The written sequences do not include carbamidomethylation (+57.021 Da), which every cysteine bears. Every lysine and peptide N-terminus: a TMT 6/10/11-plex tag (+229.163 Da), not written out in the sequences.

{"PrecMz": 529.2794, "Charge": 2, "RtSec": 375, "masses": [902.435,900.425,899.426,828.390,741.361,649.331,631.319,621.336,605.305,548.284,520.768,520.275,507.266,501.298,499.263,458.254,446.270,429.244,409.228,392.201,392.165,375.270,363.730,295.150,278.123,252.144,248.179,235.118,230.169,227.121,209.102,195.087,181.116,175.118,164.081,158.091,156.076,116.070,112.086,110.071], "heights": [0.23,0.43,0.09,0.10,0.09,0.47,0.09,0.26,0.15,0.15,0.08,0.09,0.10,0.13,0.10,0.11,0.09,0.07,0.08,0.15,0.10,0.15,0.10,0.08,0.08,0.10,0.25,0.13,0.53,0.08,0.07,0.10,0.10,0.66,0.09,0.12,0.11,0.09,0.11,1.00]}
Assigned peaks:
ion	m/z
y1 +R	175.12
y3 +PH	409.23
y7	741.36
b4	548.28
b5 +T	649.33
y1-17	158.09
y2-17	295.15
y3-17	392.20
b5-18	631.32
a5	621.34
prec-18^2	520.28
prec-17^2	520.77
internal PH	235.12
imm. H	110.07
imm. R-17	112.09
whole tag	230.17
Rank 1: SSSGTPHR
Match probability: 0.99
Chemical formula: C40[13C]4H73N14[15N]O15; Theoretical neutral mass: 1056.5515 Da; Bonds covered: 4 of 7; Order not fixed by the main ion series: S2-G4, P6-H7

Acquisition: enzyme=trypsin. Ions fragmented via HCD.